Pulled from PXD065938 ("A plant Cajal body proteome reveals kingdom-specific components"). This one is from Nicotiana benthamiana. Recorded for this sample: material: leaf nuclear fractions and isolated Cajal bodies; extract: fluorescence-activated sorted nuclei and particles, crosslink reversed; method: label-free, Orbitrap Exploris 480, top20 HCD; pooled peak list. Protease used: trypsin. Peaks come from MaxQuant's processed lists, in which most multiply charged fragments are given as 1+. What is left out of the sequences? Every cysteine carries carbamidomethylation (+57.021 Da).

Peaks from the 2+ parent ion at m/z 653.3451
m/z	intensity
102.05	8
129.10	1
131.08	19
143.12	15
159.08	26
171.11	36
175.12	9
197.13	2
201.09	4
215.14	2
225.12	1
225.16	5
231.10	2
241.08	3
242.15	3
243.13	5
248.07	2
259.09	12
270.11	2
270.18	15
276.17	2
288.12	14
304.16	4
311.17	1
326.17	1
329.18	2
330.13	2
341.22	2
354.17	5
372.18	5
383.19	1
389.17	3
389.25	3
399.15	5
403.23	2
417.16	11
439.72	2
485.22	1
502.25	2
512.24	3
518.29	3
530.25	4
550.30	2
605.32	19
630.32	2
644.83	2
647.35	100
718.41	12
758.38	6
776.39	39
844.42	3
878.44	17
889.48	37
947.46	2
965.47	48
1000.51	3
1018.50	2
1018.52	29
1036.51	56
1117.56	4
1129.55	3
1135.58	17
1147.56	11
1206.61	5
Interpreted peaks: [(102.05, "E immonium"), (131.08, "internal AS-CO"), (143.12, "a2"), (159.08, "internal AS"), (171.11, "b2"), (175.12, "y1"), (197.13, "internal IT-H2O"), (215.14, "internal IT"), (225.12, "internal EI-H2O"), (242.15, "internal AVA"), (243.13, "internal EI"), (248.07, "internal SC"), (270.18, "b3"), (276.17, "y2"), (329.18, "internal AVAS"), (341.22, "b4"), (389.25, "y3"), (439.72, "y7++"), (518.29, "y4"), (605.32, "y5"), (644.83, "prec-NH3++"), (718.41, "y6"), (878.44, "y7"), (947.46, "y8-H2O"), (965.47, "y8"), (1018.50, "y9-H2O"), (1036.51, "y9"), (1117.56, "y10-H2O"), (1135.58, "y10"), (1206.61, "y11")]
Peptide: VAVASCISEITR
Conf.: 0.99
PTMs: only the fixed ones | Elemental formula: C54H96N16O19S | Matched intensity: 51% | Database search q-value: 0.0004 | Order not shown by the fragments: none